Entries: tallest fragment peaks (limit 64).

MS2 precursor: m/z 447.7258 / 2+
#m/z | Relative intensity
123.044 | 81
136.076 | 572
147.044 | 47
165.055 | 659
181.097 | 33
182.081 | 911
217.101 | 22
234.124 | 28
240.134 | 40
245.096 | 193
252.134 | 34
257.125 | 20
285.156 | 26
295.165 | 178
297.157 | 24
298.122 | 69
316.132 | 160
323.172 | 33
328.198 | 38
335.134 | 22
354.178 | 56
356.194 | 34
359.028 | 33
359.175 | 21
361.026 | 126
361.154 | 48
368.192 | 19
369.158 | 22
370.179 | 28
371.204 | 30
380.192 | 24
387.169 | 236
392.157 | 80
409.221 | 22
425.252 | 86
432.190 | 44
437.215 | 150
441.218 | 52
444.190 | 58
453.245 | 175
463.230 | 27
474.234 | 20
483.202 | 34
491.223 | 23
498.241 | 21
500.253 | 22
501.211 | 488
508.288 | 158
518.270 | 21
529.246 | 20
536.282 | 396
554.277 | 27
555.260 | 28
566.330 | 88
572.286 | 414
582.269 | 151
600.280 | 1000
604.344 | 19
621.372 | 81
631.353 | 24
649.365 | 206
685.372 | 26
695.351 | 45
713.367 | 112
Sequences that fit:
- M[+15.9949]PAAGGVLY: 0.99
PTMs: oxidation on M1
Elemental formula: C40H63N9O12S
Intensity explained: 74%
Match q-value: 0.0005
Source protein: Hepatocyte growth factor-regulated tyrosine kinase substrate (HGS, O14964)
Taxon: Homo sapiens
Observed mass: 893.437 Da
Order taken from the database: M1-P2
Interpreted peaks:
ion	m/z
b7	600.280
y1	182.081
imm. Y	136.076
b6	501.211
a7	572.286
b7-64	536.282
b4	387.169
b8-64	649.365
b2	245.096
y2	295.165
internal-PAAGGV	453.245
b3	316.132
b7-18	582.269
b6-64	437.215
b8	713.367
b3-18	298.122
b5	444.190
internal-PAAGG	354.178
b8-18	695.351
internal-PAA	240.134
b6-18	483.202
b3-64	252.134
b2-64	181.097
b4-64	323.172
a8	685.372
internal-AGGV	285.156
internal-PAAG	297.157
b5-64	380.192
a2	217.101
b4-18	369.158
a4	359.175
internal-AAGG	257.125

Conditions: Sample species: Homo sapiens. Protease: none. Which instrument? Q Exactive.